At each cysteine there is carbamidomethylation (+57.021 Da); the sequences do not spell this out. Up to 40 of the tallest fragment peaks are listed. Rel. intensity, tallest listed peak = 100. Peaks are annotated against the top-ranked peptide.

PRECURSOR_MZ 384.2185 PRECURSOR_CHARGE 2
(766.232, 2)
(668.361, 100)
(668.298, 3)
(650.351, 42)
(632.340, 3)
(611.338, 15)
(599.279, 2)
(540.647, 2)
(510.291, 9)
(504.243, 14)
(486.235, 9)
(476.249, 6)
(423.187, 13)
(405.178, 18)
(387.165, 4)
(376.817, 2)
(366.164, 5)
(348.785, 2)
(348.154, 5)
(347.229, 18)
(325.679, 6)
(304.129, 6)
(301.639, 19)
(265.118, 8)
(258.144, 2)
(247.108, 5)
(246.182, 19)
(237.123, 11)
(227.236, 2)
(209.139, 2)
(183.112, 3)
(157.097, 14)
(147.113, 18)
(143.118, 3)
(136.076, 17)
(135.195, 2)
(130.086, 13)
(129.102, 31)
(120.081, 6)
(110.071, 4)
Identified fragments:
ion	m/z
y1 +K	147.113
y2 +V	246.182
y3 +T	347.229
y4 +Y	510.291
y5 +T	611.338
y6 +G	668.361
b2 +VG	157.097
b3 +T	258.144
y1-NH3	130.086
y6-H2O	650.351
y6-H2O++	325.679
b5-H2O	504.243
a2	129.102
int(TY-CO)	237.123
int(TY-H2O)	247.108
int(TY)	265.118
int(TYT-H2O)	348.154
int(TYT)	366.164
int(GTYT)	423.187
immonium Y	136.076
Shortlist:
- VGTYTVK, secure
Matched intensity: 78%
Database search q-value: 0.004

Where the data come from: The proteins were cleaved with trypsin. Mass spectrometer used: Q Exactive HF-X. Fragment peaks have been charge-reduced to 1+ wherever their charge could be determined.